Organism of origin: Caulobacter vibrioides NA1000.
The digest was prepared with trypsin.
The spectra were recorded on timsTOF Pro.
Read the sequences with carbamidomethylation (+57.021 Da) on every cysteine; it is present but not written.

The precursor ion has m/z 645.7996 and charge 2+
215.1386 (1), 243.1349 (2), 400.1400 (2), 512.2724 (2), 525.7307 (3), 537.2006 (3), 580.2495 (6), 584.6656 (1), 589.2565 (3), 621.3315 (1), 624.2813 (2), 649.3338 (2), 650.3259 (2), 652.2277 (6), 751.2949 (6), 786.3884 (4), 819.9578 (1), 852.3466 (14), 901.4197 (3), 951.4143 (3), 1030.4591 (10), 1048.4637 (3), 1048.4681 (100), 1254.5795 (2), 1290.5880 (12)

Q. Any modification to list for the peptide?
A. Nope.

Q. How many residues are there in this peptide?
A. 11 residues long.

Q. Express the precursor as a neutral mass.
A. Result 1289.585 Da; calc: (m/z − 1.00728) × 2.

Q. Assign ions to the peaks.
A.
400.1400,y3
537.2006,y4
652.2277,y5
751.2949,y6
852.3466,y7
951.4143,y8
1048.4681,y9
589.2565,y10^2
243.1349,b2
1030.4591,y9-H2O
580.2495,y10-H2O^2
215.1386,a2
1290.5880,parent
512.2724,PVTVD internal

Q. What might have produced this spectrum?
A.
1. LEPVTVDHHDE, probability 0.99